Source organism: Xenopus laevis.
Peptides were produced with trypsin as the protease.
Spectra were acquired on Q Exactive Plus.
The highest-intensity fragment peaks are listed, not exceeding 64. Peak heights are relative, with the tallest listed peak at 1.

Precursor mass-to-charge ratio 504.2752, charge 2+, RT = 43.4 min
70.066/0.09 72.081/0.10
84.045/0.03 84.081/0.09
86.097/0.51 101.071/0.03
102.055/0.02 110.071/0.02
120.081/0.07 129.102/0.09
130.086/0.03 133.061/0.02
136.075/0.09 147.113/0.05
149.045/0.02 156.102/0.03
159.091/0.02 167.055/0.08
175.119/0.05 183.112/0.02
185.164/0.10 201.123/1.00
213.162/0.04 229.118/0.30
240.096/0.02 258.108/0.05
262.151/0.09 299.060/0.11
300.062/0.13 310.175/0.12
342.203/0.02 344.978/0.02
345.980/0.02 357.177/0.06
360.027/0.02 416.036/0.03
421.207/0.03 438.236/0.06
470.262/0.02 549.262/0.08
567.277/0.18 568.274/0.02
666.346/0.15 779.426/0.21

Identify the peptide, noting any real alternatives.
DILVEQYK (secure)

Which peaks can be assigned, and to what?
mz,ion
72.08,imm. V
84.05,imm. E-H2O
84.08,imm. K-NH3
86.10,imm. L/I
101.07,imm. Q
102.06,imm. E
129.10,y1-H2O
130.09,y1-NH3
136.08,imm. Y
147.11,y1
201.12,a2
229.12,b2
240.10,internal EQ-H2O
258.11,internal EQ
310.18,y2
342.20,b3
357.18,internal VEQ
421.21,y3-NH3
438.24,y3
470.26,internal LVEQ
549.26,y4-H2O
567.28,y4
666.35,y5
779.43,y6